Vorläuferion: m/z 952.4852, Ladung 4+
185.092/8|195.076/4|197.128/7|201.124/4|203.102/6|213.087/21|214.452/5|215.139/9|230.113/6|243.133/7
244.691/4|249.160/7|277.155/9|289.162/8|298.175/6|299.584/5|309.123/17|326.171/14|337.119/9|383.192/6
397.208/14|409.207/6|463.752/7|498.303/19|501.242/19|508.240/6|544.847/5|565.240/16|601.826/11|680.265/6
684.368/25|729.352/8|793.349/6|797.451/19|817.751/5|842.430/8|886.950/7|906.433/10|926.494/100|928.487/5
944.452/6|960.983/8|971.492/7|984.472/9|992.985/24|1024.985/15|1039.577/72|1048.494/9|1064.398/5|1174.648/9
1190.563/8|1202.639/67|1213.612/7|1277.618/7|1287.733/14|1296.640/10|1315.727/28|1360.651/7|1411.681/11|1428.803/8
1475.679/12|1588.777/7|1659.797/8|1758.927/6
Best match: RLIDGEIEIYILTTQPDIAIDM(ox)NKEIIDM(ox)ENR
Estimated confidence: 90%
Modifications: oxidation on M22 and oxidation on M29; Formula: C164H272N42O57S2; Monoisotopic mass: 3805.9118 Da; Mass error: -0.0 ppm; Matched intensity: 77%; Cleavages seen: 15 of 31; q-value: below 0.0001; Protein match: P840 reaction center 17 kDa protein (pscD, Q8KEP5); Position in protein: 69-100; Protein's organism: Chlorobaculum tepidum; Observed mass: 3805.912 Da; Residues whose order the peaks leave open: R1-D4, G5-E6, T13-Q15, P16-M22, N23-E25, M29-E30, N31-R32
Fragment annotation: 185.09: int. PD-CO, 197.13: int. LT-H2O, 203.10: int. TT, 213.09: int. PD, 215.14: int. LT, 230.11: int. TQ, 243.13: int. EI, 249.16: int. IY-CO, 277.16: int. IY, 289.16: y2, 326.17: int. PDI, 397.21: int. PDIA, 463.75: b8^2, 498.30: b4, 501.24: y4-CH4SO, 565.24: y4, 601.83: b10^2, 680.27: y5, 684.37: b6, 729.35: y6-CH4SO, 793.35: y6, 797.45: b7, 906.43: y7, 926.49: b8, 992.99: y17-CH4SO^2, 1024.99: y17^2, 1039.58: b9, 1174.65: a10, 1202.64: b10, 1213.61: y10-CH4SO, 1277.62: y10, 1287.73: a11, 1315.73: b11, 1360.65: y11-CH4SO, 1428.80: b12, 1475.68: y12-CH4SO, 1659.80: y14-CH4SO

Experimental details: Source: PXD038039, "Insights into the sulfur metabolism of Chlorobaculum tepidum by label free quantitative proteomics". The sample was sourced from Chlorobaculum tepidum TLS. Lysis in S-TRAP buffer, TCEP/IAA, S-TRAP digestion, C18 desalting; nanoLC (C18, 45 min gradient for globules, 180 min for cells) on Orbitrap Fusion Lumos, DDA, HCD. Sample details: material: whole cell lysate; time: 40 hours post incubation. The digest was prepared with trypsin. Method used for fragmentation: HCD.